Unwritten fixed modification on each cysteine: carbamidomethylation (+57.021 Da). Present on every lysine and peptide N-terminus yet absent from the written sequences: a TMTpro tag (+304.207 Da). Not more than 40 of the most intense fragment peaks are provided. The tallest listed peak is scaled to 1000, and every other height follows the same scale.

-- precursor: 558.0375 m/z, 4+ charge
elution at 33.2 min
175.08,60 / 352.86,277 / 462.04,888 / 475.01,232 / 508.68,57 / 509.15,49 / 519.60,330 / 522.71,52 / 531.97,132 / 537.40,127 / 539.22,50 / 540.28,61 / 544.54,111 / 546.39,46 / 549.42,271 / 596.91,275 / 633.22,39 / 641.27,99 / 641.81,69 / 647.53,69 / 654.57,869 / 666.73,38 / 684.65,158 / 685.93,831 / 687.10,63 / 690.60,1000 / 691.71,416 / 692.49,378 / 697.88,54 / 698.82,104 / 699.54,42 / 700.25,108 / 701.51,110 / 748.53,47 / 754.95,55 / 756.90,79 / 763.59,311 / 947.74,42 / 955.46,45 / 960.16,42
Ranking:
  RQDEDEDDSLKDR, probability 99%
Modifications: only the fixed ones | Molecular formula: C78[13C]14H151N23[15N]4O36 | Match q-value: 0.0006 | Precursor neutral mass: 2228.121 Da | Order taken from the database: R1-D3, L10-D12
Peak identities:
  175.08 y1
  352.86 b3 2+
  462.04 y5 2+
  475.01 b5 2+
  519.60 y6 2+
  539.22 b6 2+
  596.91 b7 2+
  641.27 y8 2+
  654.57 b8 2+
  685.93 b12 3+
  697.88 b9 2+
  698.82 y9 2+
  763.59 y10 2+

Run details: Species sampled: Mus musculus. Conditions of this sample: material: retina; mixed conditions: nine mouse strains at 4, 12 and 18 months, both sexes, plus pooled carrier channel. The enzyme used for digestion was trypsin. These are CID spectra acquired on Orbitrap Eclipse. Fragment m/z values are accurate only to about 0.5.